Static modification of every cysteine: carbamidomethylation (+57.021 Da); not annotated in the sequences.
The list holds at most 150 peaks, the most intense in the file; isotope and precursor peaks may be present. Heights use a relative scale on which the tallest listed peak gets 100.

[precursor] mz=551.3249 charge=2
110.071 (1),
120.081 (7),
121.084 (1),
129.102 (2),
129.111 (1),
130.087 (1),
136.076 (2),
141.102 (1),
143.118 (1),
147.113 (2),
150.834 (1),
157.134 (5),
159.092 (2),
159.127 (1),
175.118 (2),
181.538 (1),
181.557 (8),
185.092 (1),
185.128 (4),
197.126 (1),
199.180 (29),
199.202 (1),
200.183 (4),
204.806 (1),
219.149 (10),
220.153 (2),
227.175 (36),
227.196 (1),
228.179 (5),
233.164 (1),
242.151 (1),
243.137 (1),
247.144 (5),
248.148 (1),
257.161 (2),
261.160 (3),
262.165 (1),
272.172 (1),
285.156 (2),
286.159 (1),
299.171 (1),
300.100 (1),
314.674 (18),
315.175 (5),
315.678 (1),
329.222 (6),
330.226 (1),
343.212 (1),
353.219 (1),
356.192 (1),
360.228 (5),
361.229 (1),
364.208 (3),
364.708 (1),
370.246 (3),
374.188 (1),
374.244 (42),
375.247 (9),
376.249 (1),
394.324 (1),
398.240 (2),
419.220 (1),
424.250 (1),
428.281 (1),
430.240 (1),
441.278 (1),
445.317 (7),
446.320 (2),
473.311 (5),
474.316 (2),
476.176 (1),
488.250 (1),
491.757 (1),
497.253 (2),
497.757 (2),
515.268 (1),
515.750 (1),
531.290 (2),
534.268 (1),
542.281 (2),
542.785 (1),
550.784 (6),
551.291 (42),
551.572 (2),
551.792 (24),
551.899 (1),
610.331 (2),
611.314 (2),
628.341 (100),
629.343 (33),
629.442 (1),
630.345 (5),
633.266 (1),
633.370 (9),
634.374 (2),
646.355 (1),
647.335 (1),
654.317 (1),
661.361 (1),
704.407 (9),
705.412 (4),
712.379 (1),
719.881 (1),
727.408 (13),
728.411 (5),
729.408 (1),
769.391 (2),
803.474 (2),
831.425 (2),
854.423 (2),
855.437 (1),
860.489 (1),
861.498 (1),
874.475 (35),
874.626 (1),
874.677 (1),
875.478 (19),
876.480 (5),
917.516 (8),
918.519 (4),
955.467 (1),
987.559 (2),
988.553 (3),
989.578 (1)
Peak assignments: 175.12 is y1; 633.37 is y5; 704.41 is y6; 803.47 is y7; 860.49 is y8; 917.52 is y9; 988.55 is y10; 185.13 is b2; 242.15 is b3; 299.17 is b4; 398.24 is b5; 157.13 is a2; 370.25 is a5; 120.08 is immonium F; 121.08 is immonium F 13C; 634.37 is y5 13C; 705.41 is y6 13C; 861.50 is y8 13C; 918.52 is y9 13C
Interpretation: LAGGVAPTLFR
Match probability: 90%
Mass error: +0.9 ppm
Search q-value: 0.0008
Species: Mus musculus
Measured neutral mass: 1100.635 Da
Specificity: one end was not made by the enzyme
Order taken from the database: P7-F10

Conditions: Sample species: Mus musculus. The sample: strain: immortalized bone-marrow-derived macrophages (iBMDM); material: cells; genotype: wild type; treatment: Pam3CSK4 priming then transfected Kdo2-lipid A (double stimulation); time: 6 h priming then 24 h transfection. Enzymatic digestion was performed using trypsin. Instrument: LTQ Orbitrap Elite; fragmentation: HCD.